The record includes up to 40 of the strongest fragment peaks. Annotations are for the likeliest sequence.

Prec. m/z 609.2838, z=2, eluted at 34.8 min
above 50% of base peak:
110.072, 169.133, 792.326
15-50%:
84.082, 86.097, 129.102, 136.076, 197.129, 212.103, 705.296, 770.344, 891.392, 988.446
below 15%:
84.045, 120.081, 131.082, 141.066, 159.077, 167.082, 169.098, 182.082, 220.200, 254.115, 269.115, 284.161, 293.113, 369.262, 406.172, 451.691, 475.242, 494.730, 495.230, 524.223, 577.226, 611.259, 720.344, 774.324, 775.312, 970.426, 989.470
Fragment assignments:
110.072 imm(H)
131.082 a_2
136.076 imm(Y)
141.066 b_2-H2O
159.077 b_2
169.098 internal AP
169.133 internal PV-CO
182.082 y_1
197.129 internal PV
212.103 b_3-H2O
269.115 y_2
284.161 internal PVS
406.172 y_3
494.730 y_10²⁺
577.226 y_5
705.296 y_7
774.324 y_8-H2O
775.312 y_8-NH3
792.326 y_8
891.392 y_9
970.426 y_10-H2O
988.446 y_10
Rank 1: ASAPVSGAGNHSY
Confidence: secure
Also possible: nothing close
Modifications: none | Calculated mass: 1216.5473 Da | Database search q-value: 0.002 | From protein: Phosphoinositide-3-kinase-interacting protein 1 (PIK3IP1, Q96FE7) | Position in protein: 57-69 | Organism: Homo sapiens | Observed mass: 1216.553 Da

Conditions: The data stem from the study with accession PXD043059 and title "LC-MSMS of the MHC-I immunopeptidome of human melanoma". The sample analysed here came from Homo sapiens. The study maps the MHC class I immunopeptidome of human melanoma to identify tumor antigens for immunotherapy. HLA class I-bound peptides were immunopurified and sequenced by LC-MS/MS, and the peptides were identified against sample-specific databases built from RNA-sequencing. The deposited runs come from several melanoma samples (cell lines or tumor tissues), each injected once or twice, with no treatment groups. The sample: extract: MHC class I immunoprecipitated peptides. The samples were not digested with a protease. Instrument: orbitrap.